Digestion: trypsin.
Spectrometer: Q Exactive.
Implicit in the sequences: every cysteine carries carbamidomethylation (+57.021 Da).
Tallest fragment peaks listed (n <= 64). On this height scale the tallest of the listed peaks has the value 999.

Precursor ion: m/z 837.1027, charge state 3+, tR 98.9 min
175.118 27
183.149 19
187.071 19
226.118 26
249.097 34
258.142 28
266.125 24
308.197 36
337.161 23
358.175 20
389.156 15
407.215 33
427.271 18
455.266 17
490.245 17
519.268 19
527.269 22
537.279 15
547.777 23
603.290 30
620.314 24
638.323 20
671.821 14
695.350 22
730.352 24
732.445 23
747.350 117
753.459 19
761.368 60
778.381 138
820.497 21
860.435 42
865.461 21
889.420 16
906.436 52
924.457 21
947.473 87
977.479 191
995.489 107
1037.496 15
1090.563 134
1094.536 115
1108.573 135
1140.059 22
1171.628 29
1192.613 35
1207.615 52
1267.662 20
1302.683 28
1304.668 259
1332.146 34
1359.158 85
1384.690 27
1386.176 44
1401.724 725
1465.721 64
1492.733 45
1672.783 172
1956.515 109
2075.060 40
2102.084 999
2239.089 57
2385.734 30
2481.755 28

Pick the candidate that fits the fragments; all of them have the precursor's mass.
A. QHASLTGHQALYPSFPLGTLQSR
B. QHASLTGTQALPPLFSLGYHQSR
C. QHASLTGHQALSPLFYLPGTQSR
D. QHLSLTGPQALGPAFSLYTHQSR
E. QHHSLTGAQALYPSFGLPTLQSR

QHASLTGTQALPPLFSLGYHQSR, option B.

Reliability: firm
Assignments:
ion	m/z
y1	175.118
y4	527.269
y6	747.350
y7	860.435
y8	947.473
y9	1094.536
y9^2+	547.777
y10	1207.615
y11	1304.668
y12	1401.724
b2	266.125
b3	337.161
b5	537.279
b6	638.323
b7	695.350
b9	924.457
b10	995.489
b11	1108.573
b13	1302.683
y12-NH3	1384.690
b2-NH3	249.097
b5-H2O	519.268
b6-H2O	620.314
b8-H2O	778.381
b9-H2O	906.436
b10-H2O	977.479
b11-H2O	1090.563
b20-H2O	2102.084
SLG internal	258.142
LPP internal	308.197
PPLF internal	455.266